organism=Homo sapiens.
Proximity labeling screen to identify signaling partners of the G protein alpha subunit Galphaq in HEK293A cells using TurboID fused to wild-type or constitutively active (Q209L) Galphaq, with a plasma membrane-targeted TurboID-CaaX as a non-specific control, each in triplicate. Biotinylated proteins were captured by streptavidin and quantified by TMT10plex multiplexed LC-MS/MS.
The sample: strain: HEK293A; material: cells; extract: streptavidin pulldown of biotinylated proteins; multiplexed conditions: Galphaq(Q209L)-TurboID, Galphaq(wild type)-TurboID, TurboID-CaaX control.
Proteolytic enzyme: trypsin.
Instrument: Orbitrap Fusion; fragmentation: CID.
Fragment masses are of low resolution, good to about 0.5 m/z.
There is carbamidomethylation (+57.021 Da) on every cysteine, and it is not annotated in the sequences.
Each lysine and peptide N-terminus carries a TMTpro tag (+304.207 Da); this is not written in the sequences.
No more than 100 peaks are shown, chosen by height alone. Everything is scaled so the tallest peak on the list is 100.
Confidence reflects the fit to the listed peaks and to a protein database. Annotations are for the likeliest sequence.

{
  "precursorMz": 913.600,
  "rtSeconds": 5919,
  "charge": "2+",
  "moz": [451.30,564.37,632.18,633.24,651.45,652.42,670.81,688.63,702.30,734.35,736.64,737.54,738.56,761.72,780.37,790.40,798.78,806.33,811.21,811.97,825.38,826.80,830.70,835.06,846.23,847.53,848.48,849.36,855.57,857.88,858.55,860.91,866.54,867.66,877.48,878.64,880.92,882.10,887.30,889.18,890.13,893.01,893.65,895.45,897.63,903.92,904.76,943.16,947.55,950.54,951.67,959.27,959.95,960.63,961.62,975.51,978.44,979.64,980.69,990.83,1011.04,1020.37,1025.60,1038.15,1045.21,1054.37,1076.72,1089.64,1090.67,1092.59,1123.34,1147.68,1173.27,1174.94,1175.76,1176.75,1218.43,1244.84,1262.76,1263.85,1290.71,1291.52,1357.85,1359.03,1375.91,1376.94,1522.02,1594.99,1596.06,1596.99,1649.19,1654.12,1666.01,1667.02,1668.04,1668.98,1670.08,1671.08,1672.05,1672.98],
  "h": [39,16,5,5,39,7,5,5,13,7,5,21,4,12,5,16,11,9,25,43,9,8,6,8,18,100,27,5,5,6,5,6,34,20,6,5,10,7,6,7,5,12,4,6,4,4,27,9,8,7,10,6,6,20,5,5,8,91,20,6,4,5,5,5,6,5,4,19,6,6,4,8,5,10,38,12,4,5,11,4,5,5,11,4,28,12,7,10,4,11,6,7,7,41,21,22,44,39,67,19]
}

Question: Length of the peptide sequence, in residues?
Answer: 8 residues.

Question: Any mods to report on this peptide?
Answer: No, none to report.

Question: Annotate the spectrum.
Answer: y1 at 451.30; y2 at 564.37; y3 at 651.45; y3 M+1 at 652.42; b1 at 737.54; b1 M+1 at 738.56; y5 at 847.53; b2 at 866.54; b2 M+1 at 867.66; p-H2O^2+ at 904.76; a3 at 951.67; y6 at 960.63; b3 at 979.64; b3 M+1 at 980.69; b4 at 1076.72; y7 at 1089.64; y7 M+1 at 1090.67; b5 at 1175.76; b5 M+1 at 1176.75; b6-H2O at 1244.84; b6 at 1262.76; b6 M+1 at 1263.85; b7-H2O at 1357.85; b7-H2O M+1 at 1359.03; b7 at 1375.91; b7 M+1 at 1376.94

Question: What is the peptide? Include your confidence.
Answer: KEIPVSIK
Conf.: 0.99
Could also be: none

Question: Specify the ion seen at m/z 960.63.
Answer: Ion y6 is the peak at m/z 960.63: the last 6 residues (IPVSIK), charge 1+.

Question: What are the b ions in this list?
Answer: b1, b2, b3, b4, b5, b6 and b7.

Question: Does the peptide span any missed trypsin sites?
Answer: Number missed: 1, directly after K1.